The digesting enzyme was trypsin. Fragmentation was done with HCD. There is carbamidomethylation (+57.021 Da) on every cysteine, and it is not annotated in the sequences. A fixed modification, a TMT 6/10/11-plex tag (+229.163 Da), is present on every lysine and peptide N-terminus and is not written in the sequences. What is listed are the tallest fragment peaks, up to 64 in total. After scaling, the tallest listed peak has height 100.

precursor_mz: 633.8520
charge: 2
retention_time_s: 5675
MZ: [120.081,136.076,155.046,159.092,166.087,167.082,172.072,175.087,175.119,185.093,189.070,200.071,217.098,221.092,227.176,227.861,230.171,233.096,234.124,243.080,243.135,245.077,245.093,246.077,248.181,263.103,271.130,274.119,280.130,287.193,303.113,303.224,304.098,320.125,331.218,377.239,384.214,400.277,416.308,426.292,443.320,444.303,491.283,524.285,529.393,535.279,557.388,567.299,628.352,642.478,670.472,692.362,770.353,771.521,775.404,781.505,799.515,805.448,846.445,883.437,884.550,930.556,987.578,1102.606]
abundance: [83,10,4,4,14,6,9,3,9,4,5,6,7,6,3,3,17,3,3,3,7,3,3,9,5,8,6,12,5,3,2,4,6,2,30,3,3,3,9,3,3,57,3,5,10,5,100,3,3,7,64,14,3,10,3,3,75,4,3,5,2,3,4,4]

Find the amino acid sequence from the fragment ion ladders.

A neutral mass of 1265.689 Da follows from the precursor at m/z 633.8520 with charge 2+.

b ions, from the N-terminus, starting at a proton (1.007):
b1 331.218: +330.211 = T with the terminal +229.16
b2 444.303: +113.085 = L/I
b3 557.388: +113.085 = L/I
b4 670.472: +113.084 = L/I
b5 799.515: +129.043 = E
b6 930.556: +131.041 = M
b7 987.578: +57.022 = G
Delta mass, final b ion to full peptide (MH+ minus water): 261.11 = maybe F + N; order not shown

Putting the steps together: TLLLEMG<261.11>. This is not a full sequence. Any L could be I.

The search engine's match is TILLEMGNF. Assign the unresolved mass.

NF accounts for the 261.11 gap (calc. 261.111).
Peptide mass: 1265.689 Da (calculated).

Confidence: 99%
Explained peaks: 120.081 = imm. F; 166.087 = y1; 172.072 = int. GN; 189.070 = int. MG; 227.176 = int. IL; 230.171 = intact tag; 243.135 = int. LE; 263.103 = y2-NH3; 280.130 = y2; 303.113 = int. MGN; 303.224 = a1; 320.125 = y3-NH3; 331.218 = b1; 416.308 = a2; 426.292 = b2-H2O; 444.303 = b2; 529.393 = a3; 557.388 = b3; 642.478 = a4; 670.472 = b4; 771.521 = a5; 781.505 = b5-H2O; 799.515 = b5; 930.556 = b6; 987.578 = b7